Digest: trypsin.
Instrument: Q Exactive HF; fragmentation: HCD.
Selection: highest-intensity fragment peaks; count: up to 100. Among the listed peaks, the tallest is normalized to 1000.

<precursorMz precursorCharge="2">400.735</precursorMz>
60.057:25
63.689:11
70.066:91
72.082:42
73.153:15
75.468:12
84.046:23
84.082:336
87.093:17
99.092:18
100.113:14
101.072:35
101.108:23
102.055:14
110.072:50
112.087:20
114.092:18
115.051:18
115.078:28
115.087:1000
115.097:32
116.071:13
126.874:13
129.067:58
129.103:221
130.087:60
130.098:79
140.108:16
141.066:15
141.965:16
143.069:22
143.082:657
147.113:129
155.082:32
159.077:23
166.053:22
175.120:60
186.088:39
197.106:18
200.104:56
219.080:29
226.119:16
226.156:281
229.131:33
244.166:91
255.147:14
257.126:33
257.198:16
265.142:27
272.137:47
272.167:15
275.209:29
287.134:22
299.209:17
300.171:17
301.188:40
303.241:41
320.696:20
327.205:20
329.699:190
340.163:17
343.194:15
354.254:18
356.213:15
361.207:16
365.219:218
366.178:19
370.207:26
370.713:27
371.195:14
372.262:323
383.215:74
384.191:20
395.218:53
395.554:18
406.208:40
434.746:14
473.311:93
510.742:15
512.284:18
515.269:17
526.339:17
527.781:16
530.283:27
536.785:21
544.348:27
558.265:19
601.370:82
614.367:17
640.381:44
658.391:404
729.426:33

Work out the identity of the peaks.
| m/z | ion |
|---|---|
| 70.066 | immonium P |
| 84.082 | immonium K-NH3 |
| 101.072 | int. AG-CO |
| 101.108 | immonium K |
| 115.051 | int. GG |
| 115.087 | a2 |
| 129.067 | int. AG |
| 129.103 | y1-H2O |
| 130.087 | y1-NH3 |
| 143.082 | b2 |
| 147.113 | y1 |
| 186.088 | int. AGG |
| 200.104 | b3 |
| 226.156 | int. PK |
| 229.131 | a4 |
| 257.126 | b4 |
| 257.198 | y2-H2O |
| 275.209 | y2 |
| 287.134 | int. GGAT |
| 301.188 | y6 2+ |
| 320.696 | y7-H2O 2+ |
| 327.205 | int. TPK |
| 329.699 | y7 2+ |
| 354.254 | y3-H2O |
| 356.213 | y8-H2O 2+ |
| 365.219 | y8 2+ |
| 372.262 | y3 |
| 473.311 | y4 |
| 526.339 | y5-H2O |
| 544.348 | y5 |
| 601.370 | y6 |
| 640.381 | y7-H2O |
| 658.391 | y7 |
| 729.426 | y8 |

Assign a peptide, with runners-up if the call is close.
- AAGGATPKK: 0.99